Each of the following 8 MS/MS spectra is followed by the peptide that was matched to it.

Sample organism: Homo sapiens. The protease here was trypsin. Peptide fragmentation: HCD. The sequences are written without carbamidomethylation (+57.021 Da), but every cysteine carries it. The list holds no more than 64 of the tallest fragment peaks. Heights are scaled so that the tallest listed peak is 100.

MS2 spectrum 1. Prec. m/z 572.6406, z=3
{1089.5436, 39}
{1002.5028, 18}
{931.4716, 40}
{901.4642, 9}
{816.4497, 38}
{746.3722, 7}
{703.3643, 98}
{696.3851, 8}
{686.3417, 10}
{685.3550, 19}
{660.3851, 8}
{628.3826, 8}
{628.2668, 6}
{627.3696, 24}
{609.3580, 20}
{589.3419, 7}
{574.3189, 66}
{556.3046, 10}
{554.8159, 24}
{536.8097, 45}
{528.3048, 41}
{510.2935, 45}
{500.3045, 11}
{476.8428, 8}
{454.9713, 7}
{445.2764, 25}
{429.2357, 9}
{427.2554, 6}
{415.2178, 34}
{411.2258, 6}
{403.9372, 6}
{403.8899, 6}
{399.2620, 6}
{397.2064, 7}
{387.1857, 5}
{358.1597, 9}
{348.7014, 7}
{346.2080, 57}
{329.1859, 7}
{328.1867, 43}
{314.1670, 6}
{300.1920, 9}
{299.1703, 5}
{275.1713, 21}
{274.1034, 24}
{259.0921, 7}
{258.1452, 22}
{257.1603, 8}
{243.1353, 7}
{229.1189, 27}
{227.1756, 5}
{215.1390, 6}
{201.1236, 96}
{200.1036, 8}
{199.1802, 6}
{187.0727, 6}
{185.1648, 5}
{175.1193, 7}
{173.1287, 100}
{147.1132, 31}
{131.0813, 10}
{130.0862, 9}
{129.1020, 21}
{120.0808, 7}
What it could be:
* TVVDLVSADLEEVAQK (almost certain)
Mods: none
Formula: C74H126N18O28
Protein match: DNA repair protein RAD51 homolog 4 (RAD51D, O75771)
Protein positions: 27-42
Observed mass: 1714.900 Da
Ions assigned:
* 129.1020 = y1-H2O
* 130.0862 = y1-NH3
* 147.1132 = y1
* 173.1287 = a2
* 187.0727 = int(AD)
* 200.1036 = int(AQ)
* 201.1236 = b2
* 215.1390 = int(LE-CO)
* 229.1189 = int(DL)
* 243.1353 = int(LE)
* 257.1603 = y2-H2O
* 258.1452 = y2-NH3
* 259.0921 = int(EE)
* 274.1034 = int(SAD)
* 275.1713 = y2
* 299.1703 = int(VAQ)
* 300.1920 = b3
* 328.1867 = int(VDL)
* 329.1859 = y3-NH3
* 346.2080 = y3
* 358.1597 = int(DLE)
* 387.1857 = int(SADL)
* 397.2064 = b4-H2O
* 415.2178 = b4
* 427.2554 = int(VVDL)
* 445.2764 = y4
* 500.3045 = a5
* 510.2935 = b5-H2O
* 528.3048 = b5
* 556.3046 = y5-H2O
* 574.3189 = y5
* 609.3580 = b6-H2O
* 627.3696 = b6
* 685.3550 = y6-H2O
* 686.3417 = y6-NH3
* 696.3851 = b7-H2O
* 703.3643 = y6
* 816.4497 = y7
* 931.4716 = y8
* 1002.5028 = y9
* 1089.5436 = y10

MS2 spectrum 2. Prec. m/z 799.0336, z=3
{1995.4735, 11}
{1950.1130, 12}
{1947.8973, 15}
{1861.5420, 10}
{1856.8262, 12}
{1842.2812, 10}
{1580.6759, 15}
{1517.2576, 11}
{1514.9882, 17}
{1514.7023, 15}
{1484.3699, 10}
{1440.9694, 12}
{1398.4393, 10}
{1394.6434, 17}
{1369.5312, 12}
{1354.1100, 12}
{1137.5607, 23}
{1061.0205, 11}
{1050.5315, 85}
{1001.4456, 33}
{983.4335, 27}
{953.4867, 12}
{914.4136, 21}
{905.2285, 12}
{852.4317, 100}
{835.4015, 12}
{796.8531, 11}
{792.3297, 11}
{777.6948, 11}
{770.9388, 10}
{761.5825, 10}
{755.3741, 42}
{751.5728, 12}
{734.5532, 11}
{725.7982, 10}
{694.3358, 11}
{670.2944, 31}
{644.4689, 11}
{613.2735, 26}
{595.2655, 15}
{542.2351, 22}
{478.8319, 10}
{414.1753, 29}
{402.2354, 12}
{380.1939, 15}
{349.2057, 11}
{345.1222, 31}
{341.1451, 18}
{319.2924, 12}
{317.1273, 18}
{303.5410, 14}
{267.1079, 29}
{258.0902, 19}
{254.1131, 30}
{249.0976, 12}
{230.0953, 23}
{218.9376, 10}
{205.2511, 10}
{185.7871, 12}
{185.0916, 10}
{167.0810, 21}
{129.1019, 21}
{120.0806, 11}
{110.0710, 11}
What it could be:
* EHFQAGPFSPCSPTPPGQSPNR (almost certain)
Mods: only the fixed ones
Formula: C104H151N31O33S
Protein match: LIM and calponin homology domains-containing protein 1 (LIMCH1, Q9UPQ0)
Protein positions: 984-1005
Observed mass: 2394.079 Da
Ions assigned:
* 110.0710 = immonium H
* 120.0806 = immonium F
* 167.0810 = int(SP-H2O)
* 185.0916 = int(SP)
* 230.0953 = int(PC-CO)
* 249.0976 = b2-H2O
* 258.0902 = int(PC)
* 267.1079 = b2
* 345.1222 = int(SPC)
* 380.1939 = int(PPGQ)
* 414.1753 = b3
* 542.2351 = b4
* 595.2655 = b5-H2O
* 613.2735 = b5
* 670.2944 = b6
* 755.3741 = y7
* 835.4015 = y8-NH3
* 852.4317 = y8
* 914.4136 = b8
* 953.4867 = y9
* 983.4335 = b9-H2O
* 1001.4456 = b9
* 1050.5315 = y10
* 1137.5607 = y11
* 1394.6434 = y13

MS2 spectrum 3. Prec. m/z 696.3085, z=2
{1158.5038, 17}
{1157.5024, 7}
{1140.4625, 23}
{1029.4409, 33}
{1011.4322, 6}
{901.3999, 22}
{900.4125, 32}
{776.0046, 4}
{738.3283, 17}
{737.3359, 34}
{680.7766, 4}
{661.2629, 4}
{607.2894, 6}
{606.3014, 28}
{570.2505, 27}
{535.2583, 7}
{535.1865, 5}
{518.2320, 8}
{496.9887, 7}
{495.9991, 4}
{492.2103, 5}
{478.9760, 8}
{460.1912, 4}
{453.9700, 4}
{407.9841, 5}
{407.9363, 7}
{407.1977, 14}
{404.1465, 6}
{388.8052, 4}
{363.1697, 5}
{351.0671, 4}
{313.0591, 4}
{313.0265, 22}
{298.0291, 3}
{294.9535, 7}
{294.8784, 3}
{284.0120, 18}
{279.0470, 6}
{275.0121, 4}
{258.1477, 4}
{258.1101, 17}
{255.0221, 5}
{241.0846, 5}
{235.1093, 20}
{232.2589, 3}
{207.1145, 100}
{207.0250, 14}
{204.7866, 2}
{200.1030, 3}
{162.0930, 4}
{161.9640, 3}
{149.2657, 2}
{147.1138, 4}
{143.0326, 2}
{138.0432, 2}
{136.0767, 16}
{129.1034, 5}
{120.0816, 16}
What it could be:
* SFQEYMAQMEK (almost certain)
Mods: none
Formula: C60H90N14O20S2
Protein match: Guanylate-binding protein 4 (GBP4, Q96PP9)
Protein positions: 537-547
Observed mass: 1390.602 Da
Ions assigned:
* 120.0816 = immonium F
* 129.1034 = y1-H2O
* 136.0767 = immonium Y
* 147.1138 = y1
* 200.1030 = int(AQ)
* 207.1145 = a2
* 235.1093 = b2
* 258.1101 = int(QE)
* 258.1477 = y2-H2O
* 363.1697 = b3
* 407.1977 = y3
* 460.1912 = int(AQME)
* 492.2103 = b4
* 518.2320 = y4-NH3
* 535.2583 = y4
* 570.2505 = y9-H2O^2
* 606.3014 = y5
* 737.3359 = y6
* 900.4125 = y7
* 1011.4322 = y8-H2O
* 1029.4409 = y8
* 1140.4625 = y9-NH3
* 1157.5024 = y9

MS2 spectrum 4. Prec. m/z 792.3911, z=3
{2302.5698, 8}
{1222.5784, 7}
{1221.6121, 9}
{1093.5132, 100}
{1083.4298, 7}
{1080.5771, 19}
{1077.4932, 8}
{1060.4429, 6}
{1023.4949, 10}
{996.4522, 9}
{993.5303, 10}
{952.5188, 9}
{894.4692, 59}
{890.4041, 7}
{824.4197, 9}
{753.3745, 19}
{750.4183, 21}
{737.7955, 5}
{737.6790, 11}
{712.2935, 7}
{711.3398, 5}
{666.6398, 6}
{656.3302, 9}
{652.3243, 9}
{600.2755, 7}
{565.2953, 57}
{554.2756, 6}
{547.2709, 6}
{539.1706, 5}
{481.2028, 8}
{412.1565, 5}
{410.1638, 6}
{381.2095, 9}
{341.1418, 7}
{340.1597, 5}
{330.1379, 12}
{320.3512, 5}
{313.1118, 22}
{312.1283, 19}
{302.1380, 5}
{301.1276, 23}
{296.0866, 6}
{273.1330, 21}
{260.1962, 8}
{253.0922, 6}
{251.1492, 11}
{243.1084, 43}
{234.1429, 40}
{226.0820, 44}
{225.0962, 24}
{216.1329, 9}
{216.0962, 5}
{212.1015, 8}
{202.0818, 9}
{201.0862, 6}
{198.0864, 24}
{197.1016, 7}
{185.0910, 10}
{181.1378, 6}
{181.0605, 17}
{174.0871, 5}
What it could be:
* QNSPAGNKENIKPNETSPSFSK via the M+1 peak (highly likely)
Mods: none
Formula: C100H160N30O37
Protein match: Ataxin-2 (ATXN2, Q99700)
Protein positions: 756-777
Observed mass: 2374.151 Da (M+1 peak)
Ions assigned:
* 174.0871 = int(NS-CO)
* 185.0910 = int(SP)
* 202.0818 = int(NS)
* 212.1015 = int(PN)
* 216.1329 = y2-H2O
* 225.0962 = b2-H2O
* 226.0820 = b2-NH3
* 234.1429 = y2
* 243.1084 = b2
* 312.1283 = b3-H2O
* 313.1118 = b3-NH3
* 330.1379 = b3
* 340.1597 = int(PAGN)
* 341.1418 = int(PNE)
* 381.2095 = y3
* 410.1638 = b4-NH3
* 481.2028 = b5-NH3
* 547.2709 = y10^2
* 565.2953 = y5
* 652.3243 = y6
* 753.3745 = y7
* 996.4522 = y9
* 1093.5132 = y10
* 1221.6121 = y11

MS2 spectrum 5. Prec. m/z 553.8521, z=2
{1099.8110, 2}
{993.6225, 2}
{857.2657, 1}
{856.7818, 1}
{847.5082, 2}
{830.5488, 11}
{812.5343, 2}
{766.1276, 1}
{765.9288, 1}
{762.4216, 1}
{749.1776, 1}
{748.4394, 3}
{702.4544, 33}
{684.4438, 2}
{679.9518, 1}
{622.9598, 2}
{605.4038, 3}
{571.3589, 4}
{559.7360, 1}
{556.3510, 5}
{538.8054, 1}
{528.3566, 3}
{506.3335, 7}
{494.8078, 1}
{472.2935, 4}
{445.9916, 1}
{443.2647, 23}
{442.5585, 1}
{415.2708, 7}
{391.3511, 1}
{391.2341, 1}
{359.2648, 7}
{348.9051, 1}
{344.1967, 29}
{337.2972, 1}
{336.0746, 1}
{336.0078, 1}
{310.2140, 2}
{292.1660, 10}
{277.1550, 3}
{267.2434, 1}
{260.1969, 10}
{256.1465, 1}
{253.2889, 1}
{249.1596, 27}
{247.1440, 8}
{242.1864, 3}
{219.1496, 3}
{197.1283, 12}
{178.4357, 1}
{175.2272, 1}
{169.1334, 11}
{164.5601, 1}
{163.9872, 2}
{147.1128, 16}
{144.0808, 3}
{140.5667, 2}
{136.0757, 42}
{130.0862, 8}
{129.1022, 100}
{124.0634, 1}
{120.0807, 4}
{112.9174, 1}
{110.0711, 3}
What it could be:
* LYKPVFVLK (almost certain)
Mods: none
Formula: C57H91N11O11
Protein match: Titin (TTN, Q8WZ42)
Protein positions: 1454-1462
Observed mass: 1105.690 Da
Ions assigned:
* 120.0807 = immonium F
* 129.1022 = y1-H2O
* 130.0862 = y1-NH3
* 136.0757 = immonium Y
* 147.1128 = y1
* 169.1334 = int(PV-CO)
* 197.1283 = int(PV)
* 219.1496 = int(VF-CO)
* 242.1864 = y2-H2O
* 247.1440 = int(VF)
* 249.1596 = a2
* 260.1969 = y2
* 277.1550 = b2
* 292.1660 = int(YK)
* 344.1967 = int(PVF)
* 359.2648 = y3
* 443.2647 = int(PVFV)
* 472.2935 = int(KPVF)
* 506.3335 = y4
* 556.3510 = int(PVFVL)
* 605.4038 = y5
* 702.4544 = y6
* 748.4394 = b6
* 830.5488 = y7
* 847.5082 = b7
* 993.6225 = y8

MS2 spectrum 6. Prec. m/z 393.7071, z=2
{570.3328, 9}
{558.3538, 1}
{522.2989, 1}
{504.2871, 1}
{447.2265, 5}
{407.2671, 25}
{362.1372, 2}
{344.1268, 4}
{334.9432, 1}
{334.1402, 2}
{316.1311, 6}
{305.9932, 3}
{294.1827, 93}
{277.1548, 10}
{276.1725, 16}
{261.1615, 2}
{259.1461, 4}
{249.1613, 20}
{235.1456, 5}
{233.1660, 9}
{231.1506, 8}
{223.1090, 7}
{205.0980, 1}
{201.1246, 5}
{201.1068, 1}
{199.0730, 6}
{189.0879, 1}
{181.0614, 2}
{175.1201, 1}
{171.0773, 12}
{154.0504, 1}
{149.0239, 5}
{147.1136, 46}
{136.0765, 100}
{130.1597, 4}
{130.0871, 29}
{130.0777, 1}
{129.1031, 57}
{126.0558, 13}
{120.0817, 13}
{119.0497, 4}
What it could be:
* ESYIFK (highly likely)
Mods: none
Formula: C38H55N7O11
Protein match: Cytosolic carboxypeptidase 1 (AGTPBP1, Q9UPW5)
Protein positions: 949-954
Observed mass: 785.400 Da
Ions assigned:
* 120.0817 = immonium F
* 129.1031 = y1-H2O
* 130.0871 = y1-NH3
* 136.0765 = immonium Y
* 147.1136 = y1
* 189.0879 = a2
* 199.0730 = b2-H2O
* 233.1660 = int(IF-CO)
* 261.1615 = int(IF)
* 276.1725 = y2-H2O
* 277.1548 = y2-NH3
* 294.1827 = y2
* 362.1372 = b3-H2O
* 407.2671 = y3
* 570.3328 = y4

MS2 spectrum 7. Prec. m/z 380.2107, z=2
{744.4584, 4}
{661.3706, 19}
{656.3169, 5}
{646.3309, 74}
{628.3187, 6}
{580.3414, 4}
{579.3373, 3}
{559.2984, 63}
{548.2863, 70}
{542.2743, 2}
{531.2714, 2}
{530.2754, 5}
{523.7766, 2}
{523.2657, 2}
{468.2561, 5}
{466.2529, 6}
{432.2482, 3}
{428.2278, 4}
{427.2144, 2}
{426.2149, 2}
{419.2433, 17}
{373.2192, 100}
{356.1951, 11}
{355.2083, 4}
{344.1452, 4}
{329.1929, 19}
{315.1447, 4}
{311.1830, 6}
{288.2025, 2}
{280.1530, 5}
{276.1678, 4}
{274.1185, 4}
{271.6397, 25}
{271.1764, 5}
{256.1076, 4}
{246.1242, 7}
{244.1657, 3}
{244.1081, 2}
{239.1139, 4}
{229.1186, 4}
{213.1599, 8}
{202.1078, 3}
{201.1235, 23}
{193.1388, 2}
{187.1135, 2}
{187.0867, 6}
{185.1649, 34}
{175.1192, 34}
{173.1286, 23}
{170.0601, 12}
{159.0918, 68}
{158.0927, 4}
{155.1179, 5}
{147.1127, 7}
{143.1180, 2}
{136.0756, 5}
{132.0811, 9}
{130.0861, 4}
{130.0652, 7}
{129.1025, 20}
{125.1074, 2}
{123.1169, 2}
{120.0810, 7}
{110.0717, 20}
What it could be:
* LSWPTR (almost certain)
Mods: none
Formula: C35H54N10O9
Protein match: Inositol-3-phosphate synthase 1 (ISYNA1, Q9NPH2)
Protein positions: 85-90
Observed mass: 758.407 Da
Ions assigned:
* 158.0927 = y1-NH3
* 159.0918 = immonium W
* 173.1286 = a2
* 175.1192 = y1
* 201.1235 = b2
* 246.1242 = int(SW-CO)
* 256.1076 = int(SW-H2O)
* 271.6397 = y4-NH3^2
* 274.1185 = int(SW)
* 276.1678 = y2
* 280.1530 = y4^2
* 355.2083 = y3-H2O
* 356.1951 = y3-NH3
* 373.2192 = y3
* 542.2743 = y4-NH3
* 559.2984 = y4
* 628.3187 = y5-H2O
* 646.3309 = y5

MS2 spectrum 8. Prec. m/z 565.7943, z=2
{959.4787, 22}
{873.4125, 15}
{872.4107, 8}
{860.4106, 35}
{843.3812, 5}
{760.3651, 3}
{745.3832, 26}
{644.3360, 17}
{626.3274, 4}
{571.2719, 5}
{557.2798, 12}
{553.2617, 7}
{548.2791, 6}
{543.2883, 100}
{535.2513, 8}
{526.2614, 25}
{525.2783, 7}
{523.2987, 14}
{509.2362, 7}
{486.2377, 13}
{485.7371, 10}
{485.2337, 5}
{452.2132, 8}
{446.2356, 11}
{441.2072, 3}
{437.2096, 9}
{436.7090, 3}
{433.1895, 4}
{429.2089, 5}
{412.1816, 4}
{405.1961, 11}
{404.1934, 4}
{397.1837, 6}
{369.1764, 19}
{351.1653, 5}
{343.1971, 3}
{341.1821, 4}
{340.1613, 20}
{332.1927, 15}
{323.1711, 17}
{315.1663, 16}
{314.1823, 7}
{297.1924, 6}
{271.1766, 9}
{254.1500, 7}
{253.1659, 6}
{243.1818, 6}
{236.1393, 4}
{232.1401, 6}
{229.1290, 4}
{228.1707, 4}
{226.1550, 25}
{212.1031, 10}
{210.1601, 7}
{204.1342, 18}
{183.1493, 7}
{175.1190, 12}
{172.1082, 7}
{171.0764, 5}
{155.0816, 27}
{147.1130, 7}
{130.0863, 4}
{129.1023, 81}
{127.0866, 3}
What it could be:
* [Carbamyl]-KVDTTPNQGK (almost certain)
Mods: carbamylation on the N-terminus
Formula: C46H79N15O18
Protein match: Ribosome-binding protein 1 (RRBP1, Q9P2E9)
Protein positions: 271-280
Observed mass: 1129.574 Da
Ions assigned:
* 129.1023 = y1-H2O
* 130.0863 = y1-NH3
* 147.1130 = y1
* 172.1082 = b1
* 204.1342 = y2
* 212.1031 = int(PN)
* 243.1818 = a2
* 253.1659 = b2-H2O
* 254.1500 = b2-NH3
* 271.1766 = b2
* 314.1823 = y3-H2O
* 315.1663 = y3-NH3
* 332.1927 = y3
* 340.1613 = int(PNQ)
* 369.1764 = b3-NH3
* 397.1837 = int(PNQG)
* 429.2089 = y4-NH3
* 441.2072 = int(TPNQ)
* 446.2356 = y4
* 526.2614 = y5-NH3
* 543.2883 = y5
* 557.2798 = parent-NH3^2
* 571.2719 = b5-NH3
* 626.3274 = y6-H2O
* 644.3360 = y6
* 745.3832 = y7
* 843.3812 = y8-NH3
* 860.4106 = y8
* 959.4787 = y9